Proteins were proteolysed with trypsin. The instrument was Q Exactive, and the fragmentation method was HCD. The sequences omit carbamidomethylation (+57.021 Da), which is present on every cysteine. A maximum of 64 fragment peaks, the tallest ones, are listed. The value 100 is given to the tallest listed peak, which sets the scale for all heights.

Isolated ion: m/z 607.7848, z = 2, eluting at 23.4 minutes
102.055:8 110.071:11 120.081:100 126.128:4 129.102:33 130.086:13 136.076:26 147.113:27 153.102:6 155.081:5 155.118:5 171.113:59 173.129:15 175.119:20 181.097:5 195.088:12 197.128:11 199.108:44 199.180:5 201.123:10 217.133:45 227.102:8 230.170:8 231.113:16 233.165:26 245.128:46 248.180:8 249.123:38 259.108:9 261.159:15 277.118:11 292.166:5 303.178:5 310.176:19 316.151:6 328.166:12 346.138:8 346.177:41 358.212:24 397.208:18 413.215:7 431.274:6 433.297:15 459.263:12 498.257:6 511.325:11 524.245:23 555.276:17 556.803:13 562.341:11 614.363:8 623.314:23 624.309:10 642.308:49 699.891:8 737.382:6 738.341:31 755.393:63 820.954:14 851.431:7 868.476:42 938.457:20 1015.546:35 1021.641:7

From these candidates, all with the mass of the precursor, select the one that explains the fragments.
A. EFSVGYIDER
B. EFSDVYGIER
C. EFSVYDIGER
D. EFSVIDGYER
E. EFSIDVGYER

The answer is EFSIDVGYER, option E.

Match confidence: 90%
Fragment matches: 102.06 -> a1; 120.08 -> F immonium; 136.08 -> Y immonium; 175.12 -> y1; 249.12 -> a2; 259.11 -> b2-H2O; 277.12 -> b2; 316.15 -> internal SID; 346.14 -> b3-H2O; 524.25 -> y4; 623.31 -> y5; 738.34 -> y6; 851.43 -> y7; 938.46 -> y8
Apparently also in the isolation window: TPFLLSGTSYK (2+, m/z 607.33): 147.11 -> y1; 199.11 -> b2; 310.18 -> y2; 346.18 -> b3; 397.21 -> y3; 459.26 -> b4; 498.26 -> y4; 555.28 -> y5; 642.31 -> y6; 755.39 -> y7; 868.48 -> y8; 1015.55 -> y9